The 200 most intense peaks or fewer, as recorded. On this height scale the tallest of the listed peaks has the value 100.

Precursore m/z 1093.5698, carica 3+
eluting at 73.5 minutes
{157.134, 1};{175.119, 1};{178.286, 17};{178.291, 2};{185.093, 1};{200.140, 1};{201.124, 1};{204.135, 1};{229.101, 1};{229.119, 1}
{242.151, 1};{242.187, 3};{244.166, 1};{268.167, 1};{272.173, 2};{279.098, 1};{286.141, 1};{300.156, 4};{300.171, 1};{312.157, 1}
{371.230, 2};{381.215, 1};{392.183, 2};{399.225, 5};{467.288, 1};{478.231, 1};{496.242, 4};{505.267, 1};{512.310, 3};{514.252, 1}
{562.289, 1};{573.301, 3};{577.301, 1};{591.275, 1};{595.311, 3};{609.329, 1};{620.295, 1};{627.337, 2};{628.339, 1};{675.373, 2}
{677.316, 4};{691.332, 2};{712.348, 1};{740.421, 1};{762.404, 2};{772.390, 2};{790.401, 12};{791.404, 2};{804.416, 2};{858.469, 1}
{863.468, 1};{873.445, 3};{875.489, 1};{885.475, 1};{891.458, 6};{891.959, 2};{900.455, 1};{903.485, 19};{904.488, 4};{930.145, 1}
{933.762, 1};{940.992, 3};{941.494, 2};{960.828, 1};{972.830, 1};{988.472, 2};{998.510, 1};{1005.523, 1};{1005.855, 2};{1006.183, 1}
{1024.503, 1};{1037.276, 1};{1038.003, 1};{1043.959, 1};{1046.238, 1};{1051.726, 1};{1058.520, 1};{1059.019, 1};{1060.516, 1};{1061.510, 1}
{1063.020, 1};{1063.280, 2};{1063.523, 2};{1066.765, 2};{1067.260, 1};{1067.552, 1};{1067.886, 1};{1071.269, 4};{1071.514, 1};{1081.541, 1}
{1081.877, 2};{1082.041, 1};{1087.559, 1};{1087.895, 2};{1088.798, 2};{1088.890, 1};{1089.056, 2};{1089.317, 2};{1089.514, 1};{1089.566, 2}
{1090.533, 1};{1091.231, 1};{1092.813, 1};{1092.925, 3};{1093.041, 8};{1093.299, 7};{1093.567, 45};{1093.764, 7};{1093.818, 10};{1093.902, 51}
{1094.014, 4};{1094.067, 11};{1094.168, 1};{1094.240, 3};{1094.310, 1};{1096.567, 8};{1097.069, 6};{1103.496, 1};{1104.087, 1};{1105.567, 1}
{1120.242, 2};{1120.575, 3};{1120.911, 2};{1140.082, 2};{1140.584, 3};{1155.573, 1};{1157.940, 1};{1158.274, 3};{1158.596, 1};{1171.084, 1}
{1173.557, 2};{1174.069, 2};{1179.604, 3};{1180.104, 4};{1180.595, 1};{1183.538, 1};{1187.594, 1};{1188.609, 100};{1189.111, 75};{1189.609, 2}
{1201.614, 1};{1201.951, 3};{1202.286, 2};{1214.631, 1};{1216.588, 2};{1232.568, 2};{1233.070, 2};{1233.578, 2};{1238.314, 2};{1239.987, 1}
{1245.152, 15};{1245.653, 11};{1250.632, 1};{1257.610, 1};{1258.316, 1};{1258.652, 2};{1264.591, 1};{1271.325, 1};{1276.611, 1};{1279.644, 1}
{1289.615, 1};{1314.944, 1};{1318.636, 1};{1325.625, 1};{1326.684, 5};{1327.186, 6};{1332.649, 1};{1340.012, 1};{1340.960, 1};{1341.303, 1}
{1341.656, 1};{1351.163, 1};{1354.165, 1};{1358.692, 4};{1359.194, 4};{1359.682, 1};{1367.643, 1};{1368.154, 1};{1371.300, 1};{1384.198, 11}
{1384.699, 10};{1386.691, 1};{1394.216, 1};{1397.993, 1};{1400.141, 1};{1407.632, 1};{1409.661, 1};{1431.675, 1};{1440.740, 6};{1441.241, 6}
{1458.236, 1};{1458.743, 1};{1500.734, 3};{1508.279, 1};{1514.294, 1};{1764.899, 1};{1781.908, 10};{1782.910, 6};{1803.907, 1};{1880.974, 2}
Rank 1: LDAVIDYLPSPVDVPAINGILDDGKDTPAER
Confidence in the match: 99%
Runners-up: n/a
Calculated mass: 3277.6718 Da; Cleavages seen: 20 of 30; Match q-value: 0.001; Protein match: Elongation factor G (fusA, P0A6N0); Position in protein: 279-309; Order taken from the database: L1-D2, P11-V12, P15-I17, G19-I20, G24-D26, T27-E30
Peak assignments:
- 175.119: y1
- 185.093: int PS
- 201.124: a2
- 229.119: b2
- 268.167: int VPA
- 279.098: int DY
- 286.141: int DAV
- 300.156: b3
- 312.157: int PVD
- 371.230: a4
- 381.215: b4-H2O
- 392.183: int IDY
- 399.225: b4
- 496.242: int PSPVD
- 505.267: int IDYL
- 512.310: b5
- 573.301: y5
- 595.311: int PSPVDV
- 609.329: b6-H2O
- 627.337: b6
- 628.339: b6 iso1
- 762.404: a7
- 772.390: b7-H2O
- 790.401: b7
- 791.404: b7 iso1
- 873.445: y8
- 875.489: a8
- 885.475: b8-H2O
- 891.458: y17++
- 891.959: y17++ iso1
- 903.485: b8
- 904.488: b8 iso1
- 940.992: y18++
- 941.494: y18++ iso1
- 988.472: y9
- 998.510: y19++
- 1093.567: p+++
- 1093.902: p+++ iso1
- 1096.567: y21++
- 1097.069: y21++ iso1
- 1103.496: y10
- 1140.082: y22++
- 1140.584: y22++ iso1
- 1179.604: y23-H2O++
- 1180.104: y23-H2O++ iso1
- 1188.609: y23++
- 1189.111: y23++ iso1
- 1189.609: y23++ iso2
- 1216.588: y11
- 1245.152: y24++
- 1245.653: y24++ iso1
- 1326.684: y25++
- 1327.186: y25++ iso1
- 1384.198: y26++
- 1384.699: y26++ iso1
- 1386.691: y13
- 1440.740: y27++
- 1441.241: y27++ iso1
- 1500.734: y14
- 1781.908: y17
- 1782.910: y17 iso1
- 1880.974: y18

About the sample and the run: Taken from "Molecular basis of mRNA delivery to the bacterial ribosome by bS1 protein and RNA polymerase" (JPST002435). This sample is of Escherichia coli origin. Sample details: fraction: peptide SEC fraction 5. Protease: trypsin. Mass spectrometer: Orbitrap Fusion Lumos. Fragmentation method: HCD.